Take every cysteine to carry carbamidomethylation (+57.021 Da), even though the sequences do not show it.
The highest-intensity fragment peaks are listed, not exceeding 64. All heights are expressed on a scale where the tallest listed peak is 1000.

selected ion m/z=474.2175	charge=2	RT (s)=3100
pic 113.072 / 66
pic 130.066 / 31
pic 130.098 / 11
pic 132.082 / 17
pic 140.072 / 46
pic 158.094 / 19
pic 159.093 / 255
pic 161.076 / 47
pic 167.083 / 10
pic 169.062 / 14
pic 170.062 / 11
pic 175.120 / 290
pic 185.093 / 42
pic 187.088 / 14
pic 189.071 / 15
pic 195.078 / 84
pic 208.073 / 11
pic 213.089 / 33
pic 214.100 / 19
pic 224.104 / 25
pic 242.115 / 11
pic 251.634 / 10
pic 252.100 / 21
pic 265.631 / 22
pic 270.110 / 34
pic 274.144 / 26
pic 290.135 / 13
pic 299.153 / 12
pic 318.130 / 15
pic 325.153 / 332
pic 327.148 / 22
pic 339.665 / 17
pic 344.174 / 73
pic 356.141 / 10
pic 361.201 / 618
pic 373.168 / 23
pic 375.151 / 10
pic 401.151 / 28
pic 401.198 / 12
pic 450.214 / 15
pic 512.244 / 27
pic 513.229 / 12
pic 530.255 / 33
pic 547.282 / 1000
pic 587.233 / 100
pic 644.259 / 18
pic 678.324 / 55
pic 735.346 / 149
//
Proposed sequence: [Gln->pyro-Glu]-QTGMWWR
Confidence: high
Mods: cyclisation to pyroglutamate on the N-terminus; Molecular formula: C44H58N12O10S; Calculated mass: 946.4120 Da; Precursor error: +9.0 ppm; Explained intensity: 79%; Protein: Mitochondrial adenyl nucleotide antiporter SLC25A25 (SLC25A25, Q6KCM7); Order taken from the database: Q1-T2
What each peak is:
mz,ion
175.12,y1
361.20,y2
547.28,y3
678.32,y4
339.67,y4 2+
735.35,y5
213.09,b2
270.11,b3
401.15,b4
587.23,b5
158.09,y1-NH3
344.17,y2-NH3
530.26,y3-NH3
195.08,b2-H2O
252.10,b3-H2O
185.09,a2
242.12,a3
161.08,GM-CO internal
189.07,GM internal
290.14,MW-CO internal
318.13,MW internal
373.17,WW internal
375.15,GMW internal
159.09,immonium W

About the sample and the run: The sample material stems from Homo sapiens. Protease: trypsin. Fragmentation technique: HCD.